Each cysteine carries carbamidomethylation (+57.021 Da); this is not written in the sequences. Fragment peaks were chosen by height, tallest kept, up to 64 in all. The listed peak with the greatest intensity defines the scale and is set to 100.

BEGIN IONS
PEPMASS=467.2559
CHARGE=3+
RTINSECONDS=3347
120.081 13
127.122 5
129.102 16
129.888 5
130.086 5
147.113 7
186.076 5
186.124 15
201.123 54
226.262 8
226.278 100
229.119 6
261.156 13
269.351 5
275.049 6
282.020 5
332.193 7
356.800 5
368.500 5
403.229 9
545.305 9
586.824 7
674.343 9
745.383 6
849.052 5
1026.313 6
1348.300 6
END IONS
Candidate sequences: {"DLGKLQAEAAAAGGK": "99%"}
Monoisotopic mass: 1398.7467 Da
Mass error: -0.6 ppm
Bonds covered: 8 of 14
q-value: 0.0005
Measured neutral mass: 1398.746 Da
Order not fixed by the main ion series: D1-L2, G3-Q6
Matched peaks:
129.102: y1-H2O
130.086: y1-NH3
147.113: y1
186.124: y2-H2O
201.123: a2
229.119: b2
261.156: y3
332.193: y4
403.229: y5
545.305: y7
674.343: y8
745.383: y9

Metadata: Organisms in this study: Synechocystis sp. PCC 6803 and Chlamydomonas reinhardtii. The study identifies interaction partners of the chloroplast protein VIA1 and the thylakoid remodelling factor VIPP1, using FLAG and anti-VIPP1 co-immunoprecipitation with mass spectrometry in Chlamydomonas reinhardtii under standard and high light, in wild type and via1 backgrounds, with bead-only or untagged controls. A FLAG IP of a tagged VIA1 ortholog in Synechocystis sp. PCC 6803 tests conservation. The protease used was trypsin. Fragmented using HCD.